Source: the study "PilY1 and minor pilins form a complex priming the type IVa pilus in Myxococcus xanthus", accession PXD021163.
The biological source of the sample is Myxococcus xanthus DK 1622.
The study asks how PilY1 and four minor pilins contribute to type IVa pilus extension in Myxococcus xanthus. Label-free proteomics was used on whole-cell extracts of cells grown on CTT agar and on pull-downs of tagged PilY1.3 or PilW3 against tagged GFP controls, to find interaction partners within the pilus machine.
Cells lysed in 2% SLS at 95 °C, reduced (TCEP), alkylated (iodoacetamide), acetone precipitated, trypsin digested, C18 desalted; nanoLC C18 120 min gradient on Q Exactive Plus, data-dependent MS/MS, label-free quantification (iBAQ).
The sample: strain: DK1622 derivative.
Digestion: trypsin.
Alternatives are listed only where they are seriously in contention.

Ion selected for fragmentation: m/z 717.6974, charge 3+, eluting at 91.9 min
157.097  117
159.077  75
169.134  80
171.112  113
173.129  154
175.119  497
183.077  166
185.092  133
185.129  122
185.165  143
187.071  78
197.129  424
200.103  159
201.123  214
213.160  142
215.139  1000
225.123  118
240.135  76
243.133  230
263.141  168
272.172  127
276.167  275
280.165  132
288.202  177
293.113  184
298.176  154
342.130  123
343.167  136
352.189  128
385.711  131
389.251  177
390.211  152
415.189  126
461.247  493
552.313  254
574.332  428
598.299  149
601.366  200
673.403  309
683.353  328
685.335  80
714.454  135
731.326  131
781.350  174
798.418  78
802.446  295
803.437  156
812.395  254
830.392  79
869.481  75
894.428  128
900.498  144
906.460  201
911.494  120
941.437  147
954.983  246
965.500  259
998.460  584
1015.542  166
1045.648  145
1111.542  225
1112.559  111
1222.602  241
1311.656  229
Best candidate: ELPSIYHSLLGEEMYLTR (firm, 99%)
Molecular formula: C97H151N23O30S; Theoretical neutral mass: 2150.0718 Da; Precursor mass error: -0.7 ppm; Intensity explained: 41%; Cleavages seen: 12 of 17; Protein: ATP-grasp domain-containing protein (MXAN_0564, Q1DEU0); Observed mass: 2150.070 Da
Annotated peaks:
157.097  117 ?
159.077  75 ?
169.134  80 ?
171.112  113 ?
173.129  154 ?
175.119  497 y1
183.077  166 ?
185.092  133 ?
185.129  122 ?
185.165  143 ?
187.071  78 ?
197.129  424 ?
200.103  159 ?
201.123  214 ?
213.160  142 ?
215.139  1000 a2
225.123  118 b2-H2O
240.135  76 ?
243.133  230 b2
263.141  168 ?
272.172  127 ?
276.167  275 y2
280.165  132 internal-LPS-H2O
288.202  177 ?
293.113  184 ?
298.176  154 internal-LPS
342.130  123 ?
343.167  136 ?
352.189  128 ?
385.711  131 ?
389.251  177 y3
390.211  152 ?
415.189  126 ?
461.247  493 ?
552.313  254 y4
574.332  428 ?
598.299  149 internal-PSIYH
601.366  200 ?
673.403  309 ?
683.353  328 y5
685.335  80 ?
714.454  135 ?
731.326  131 ?
781.350  174 ?
798.418  78 ?
802.446  295 ?
803.437  156 ?
812.395  254 y6
830.392  79 ?
869.481  75 ?
894.428  128 ?
900.498  144 ?
906.460  201 y15²⁺
911.494  120 ?
941.437  147 y7
954.983  246 y16²⁺
965.500  259 ?
998.460  584 y8
1015.542  166 ?
1045.648  145 ?
1111.542  225 y9
1112.559  111 ?
1222.602  241 ?
1311.656  229 y11